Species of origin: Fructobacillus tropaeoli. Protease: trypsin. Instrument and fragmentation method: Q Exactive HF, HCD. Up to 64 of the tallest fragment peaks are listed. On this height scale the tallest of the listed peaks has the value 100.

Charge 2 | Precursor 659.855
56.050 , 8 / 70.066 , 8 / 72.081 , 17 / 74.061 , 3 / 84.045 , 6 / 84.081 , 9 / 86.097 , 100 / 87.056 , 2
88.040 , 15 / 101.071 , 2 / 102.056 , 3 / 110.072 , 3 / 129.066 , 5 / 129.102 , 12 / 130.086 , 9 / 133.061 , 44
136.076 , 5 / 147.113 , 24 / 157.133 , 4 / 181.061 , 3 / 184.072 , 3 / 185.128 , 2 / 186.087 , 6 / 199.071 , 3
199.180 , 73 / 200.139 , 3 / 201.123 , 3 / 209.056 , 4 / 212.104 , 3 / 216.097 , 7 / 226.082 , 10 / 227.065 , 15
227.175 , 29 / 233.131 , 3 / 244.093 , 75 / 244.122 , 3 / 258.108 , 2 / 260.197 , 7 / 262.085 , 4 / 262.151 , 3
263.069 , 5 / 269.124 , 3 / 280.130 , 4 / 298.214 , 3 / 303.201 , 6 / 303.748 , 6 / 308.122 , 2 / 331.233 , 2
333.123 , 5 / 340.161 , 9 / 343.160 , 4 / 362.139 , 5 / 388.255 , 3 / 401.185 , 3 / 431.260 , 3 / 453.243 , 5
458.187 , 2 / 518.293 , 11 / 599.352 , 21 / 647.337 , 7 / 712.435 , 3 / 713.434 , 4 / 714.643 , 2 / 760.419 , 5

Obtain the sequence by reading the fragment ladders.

The precursor has m/z 659.855 and charge 2+, which gives a neutral mass of 1317.695 Da.

y ladder, read from the C-terminal end, beginning with water plus a proton (19.018):
y1 147.113: +128.095 = K
y(n) 303.201: +156.088 = tentatively R, or G + V, order unknown
y(n) 431.260: +128.059 = Q
y(n) 518.293: +87.033 = S
y(n) 647.337: +129.044 = E
y(n) 760.419: +113.082 = L/I
The last y ion falls 558.28 short of MH+, which corresponds to unidentified residues

Series: b; read from: N-terminus; start: a proton (1.007):
b2 227.175: +226.168 = tentatively L/I + L/I
b3 298.214: +71.039 = A

Across the two ladders, b 298.214 to the complement of y 760.419: 261.08 = tentatively M(+15.99) + N, order unknown

Partial sequence: [226.168]A[261.08]LESQ[156.088]K. L = Leu or Ile.

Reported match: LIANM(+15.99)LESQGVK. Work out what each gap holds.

Gap 226.168 -> LI (226.168)
Gap 261.08 -> NM(+15.99) (261.078)
Gap 156.088 -> GV (156.090)
Peptide mass: 1317.696 Da (calculated).

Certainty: near certain
Peaks accounted for: 72.081 is imm(V); 84.045 is imm(E-H2O); 84.081 is imm(K-NH3); 86.097 is imm(L/I); 87.056 is imm(N); 101.071 is imm(Q); 102.056 is imm(E); 129.102 is y1-H2O; 130.086 is y1-NH3; 147.113 is y1; 157.133 is internal IA-CO; 185.128 is internal IA; 186.087 is internal AN; 199.180 is a2; 216.097 is internal SQ; 227.175 is b2; 262.085 is internal NM(+15.99); 298.214 is b3; 303.201 is y3; 333.123 is internal ANM(+15.99); 431.260 is y4; 518.293 is y5; 647.337 is y6; 760.419 is y7
Apparently also in the isolation window: DQVDM(+15.99)LPNGAIK, 2+, precursor 658.83. Ions: 244.093 is b2; 260.197 is y2; 331.233 is y3; 343.160 is b3; 388.255 is y4; 458.187 is b4; 599.352 is y6; 712.435 is y7